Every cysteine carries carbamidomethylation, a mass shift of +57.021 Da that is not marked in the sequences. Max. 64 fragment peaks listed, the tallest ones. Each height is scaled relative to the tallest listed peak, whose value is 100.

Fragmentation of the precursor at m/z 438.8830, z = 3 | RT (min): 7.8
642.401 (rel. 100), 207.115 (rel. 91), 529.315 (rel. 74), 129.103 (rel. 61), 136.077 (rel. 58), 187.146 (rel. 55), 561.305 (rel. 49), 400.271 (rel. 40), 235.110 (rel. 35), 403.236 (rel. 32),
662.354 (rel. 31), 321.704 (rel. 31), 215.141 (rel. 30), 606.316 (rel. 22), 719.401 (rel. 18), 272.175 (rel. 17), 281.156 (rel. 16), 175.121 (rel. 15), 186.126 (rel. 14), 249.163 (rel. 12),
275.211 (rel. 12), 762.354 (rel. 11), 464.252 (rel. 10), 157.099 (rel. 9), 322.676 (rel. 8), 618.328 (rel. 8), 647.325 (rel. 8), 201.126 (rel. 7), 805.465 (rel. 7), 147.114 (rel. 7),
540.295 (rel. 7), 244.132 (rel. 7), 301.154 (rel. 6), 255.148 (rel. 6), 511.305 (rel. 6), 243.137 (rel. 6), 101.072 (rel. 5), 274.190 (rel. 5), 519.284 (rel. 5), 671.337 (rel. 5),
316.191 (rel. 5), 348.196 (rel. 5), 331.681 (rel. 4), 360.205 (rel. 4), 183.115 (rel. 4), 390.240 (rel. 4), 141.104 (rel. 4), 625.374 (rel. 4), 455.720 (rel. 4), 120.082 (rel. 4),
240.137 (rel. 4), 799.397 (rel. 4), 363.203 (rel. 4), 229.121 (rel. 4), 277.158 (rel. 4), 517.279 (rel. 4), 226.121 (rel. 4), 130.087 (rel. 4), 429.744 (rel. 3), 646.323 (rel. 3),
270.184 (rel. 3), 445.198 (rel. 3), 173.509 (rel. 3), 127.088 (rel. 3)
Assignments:
175.121 y1+
274.190 y2+
403.236 y3+
540.295 y4+
671.337 y5+
799.397 y6+
301.154 b3+
455.720 y7-NH3++
186.126 a2+
101.072 imm. Q
Ranked matches:
1. NVSSQQMHEVR - highly likely, 90%
Modified residues: none; Formula: C52H87N19O19S; Matched intensity: 9%; Bond coverage: 7 of 10; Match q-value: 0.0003; From protein: Large ribosomal subunit protein uL10 (RPP0, P05317); Location: 32-42; Species: Saccharomyces cerevisiae; Measured neutral mass: 1313.627 Da; Peptide ends: one end was not made by the enzyme; Stretches of unproven order: N1-S3, S4-Q5

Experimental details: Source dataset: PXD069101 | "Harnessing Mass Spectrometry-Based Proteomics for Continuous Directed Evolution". This sample is of Saccharomyces cerevisiae origin. Yeast OrthoRep populations carrying the Arabidopsis methionine synthases AtMS1 or AtMS2 were continuously evolved under rising selenomethionine in methionine-free medium. Label-free untargeted proteomics compared evolved with unevolved (starter) populations of each enzyme to assess target enzyme abundance and host methionine metabolic adaptation. Recorded for this sample: method: nano C18 LC, Orbitrap Fusion DDA, label-free. Digested with trypsin. Fragmentation mode: HCD.